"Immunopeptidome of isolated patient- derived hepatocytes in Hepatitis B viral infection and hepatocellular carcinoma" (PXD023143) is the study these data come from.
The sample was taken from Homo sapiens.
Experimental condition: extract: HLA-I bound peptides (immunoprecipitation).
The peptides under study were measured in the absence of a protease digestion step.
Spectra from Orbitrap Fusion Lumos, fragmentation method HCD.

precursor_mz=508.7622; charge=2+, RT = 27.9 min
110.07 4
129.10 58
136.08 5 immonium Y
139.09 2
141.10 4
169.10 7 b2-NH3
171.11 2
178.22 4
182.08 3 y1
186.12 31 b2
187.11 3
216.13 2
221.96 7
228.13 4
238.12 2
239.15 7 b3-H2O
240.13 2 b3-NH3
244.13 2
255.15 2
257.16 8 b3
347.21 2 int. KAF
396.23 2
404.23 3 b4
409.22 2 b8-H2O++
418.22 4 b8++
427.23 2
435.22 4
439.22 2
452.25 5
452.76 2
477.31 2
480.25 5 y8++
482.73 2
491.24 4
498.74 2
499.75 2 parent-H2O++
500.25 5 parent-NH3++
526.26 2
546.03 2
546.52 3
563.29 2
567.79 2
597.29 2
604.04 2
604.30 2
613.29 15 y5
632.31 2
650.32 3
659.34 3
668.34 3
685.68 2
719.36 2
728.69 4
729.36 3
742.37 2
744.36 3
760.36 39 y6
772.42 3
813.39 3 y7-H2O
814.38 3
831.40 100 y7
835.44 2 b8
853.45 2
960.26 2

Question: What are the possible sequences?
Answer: GKAFSRSTY
Chance of being right: 99%

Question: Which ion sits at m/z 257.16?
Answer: m/z 257.16 is due to b3, that is, the first 3 residues (GKA), charge 1+.

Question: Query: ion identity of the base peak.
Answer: m/z 831.40 corresponds to y7, i.e. the last 7 residues (AFSRSTY), charge 1+.

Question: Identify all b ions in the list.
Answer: b2, b3, b4 and b8.

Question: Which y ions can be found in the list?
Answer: y1, y5, y6, y7 and y8.